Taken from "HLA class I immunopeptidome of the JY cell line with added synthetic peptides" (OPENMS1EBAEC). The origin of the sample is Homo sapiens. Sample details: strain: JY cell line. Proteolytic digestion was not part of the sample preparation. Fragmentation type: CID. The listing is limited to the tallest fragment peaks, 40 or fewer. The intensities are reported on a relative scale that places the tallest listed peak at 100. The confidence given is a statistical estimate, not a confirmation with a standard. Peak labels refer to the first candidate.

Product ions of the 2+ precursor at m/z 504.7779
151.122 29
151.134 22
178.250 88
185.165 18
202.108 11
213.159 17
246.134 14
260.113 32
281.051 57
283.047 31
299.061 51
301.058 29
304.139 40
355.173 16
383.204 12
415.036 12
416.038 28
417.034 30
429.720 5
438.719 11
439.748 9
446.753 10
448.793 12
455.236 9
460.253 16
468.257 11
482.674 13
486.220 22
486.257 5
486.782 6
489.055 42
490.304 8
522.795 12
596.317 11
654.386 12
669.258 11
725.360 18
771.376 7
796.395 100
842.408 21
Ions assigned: 355.17 = y3 +HQA | 468.26 = y4 +L | 596.32 = y5 +Q | 725.36 = y6 +E | 796.40 = y7 +A | 213.16 = b2 +VL | 654.39 = b6 | 460.25 = b8^2 +HQ | 185.17 = a2
Best hit: VLAEQLHQA
Chance of being right: 99%
Lower-ranked matches: -
Formula: C44H73N13O14
Intensity explained: 24%
Cleavages seen: 6 of 8
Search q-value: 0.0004
Source protein: Neurobeachin-like protein 2 (NBEAL2, Q6ZNJ1)
Organism: Homo sapiens
Measured neutral mass: 1007.541 Da
Order not shown by the fragments: V1-L2, H7-Q8